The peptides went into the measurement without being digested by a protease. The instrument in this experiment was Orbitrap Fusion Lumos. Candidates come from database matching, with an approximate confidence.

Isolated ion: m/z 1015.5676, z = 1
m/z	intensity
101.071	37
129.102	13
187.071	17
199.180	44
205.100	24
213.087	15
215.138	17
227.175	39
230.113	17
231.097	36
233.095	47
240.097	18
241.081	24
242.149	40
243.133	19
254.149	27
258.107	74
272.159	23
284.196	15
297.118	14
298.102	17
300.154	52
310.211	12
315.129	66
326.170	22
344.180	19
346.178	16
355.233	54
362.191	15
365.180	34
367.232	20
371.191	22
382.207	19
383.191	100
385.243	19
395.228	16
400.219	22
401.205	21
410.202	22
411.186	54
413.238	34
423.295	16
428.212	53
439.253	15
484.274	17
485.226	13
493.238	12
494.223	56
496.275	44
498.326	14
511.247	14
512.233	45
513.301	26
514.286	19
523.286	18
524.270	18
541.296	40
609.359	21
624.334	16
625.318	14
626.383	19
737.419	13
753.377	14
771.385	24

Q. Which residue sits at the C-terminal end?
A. L/I, leucine or isoleucine.

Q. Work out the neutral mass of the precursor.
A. 1014.560 Da, from (m/z − 1.00728) × 1.

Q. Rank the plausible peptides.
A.
* LLQEGLTEL [99%]

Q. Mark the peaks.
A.
y3	362.191
b2	227.175
b3	355.233
b4	484.274
b5	541.296
y2-H2O	243.133
y3-H2O	344.180
y5-H2O	514.286
y7-H2O	771.385
b5-H2O	523.286
b5-NH3	524.270
b7-H2O	737.419
a2	199.180
a5	513.301
Imm-Q	101.071

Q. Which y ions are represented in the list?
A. y3.

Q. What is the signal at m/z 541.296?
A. The peak at m/z 541.296 comes from b5, that is, the first 5 residues (LLQEG), charge 1+.

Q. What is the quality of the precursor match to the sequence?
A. The theoretical value, m/z 1015.5670, yields a relative error of +0.6 ppm.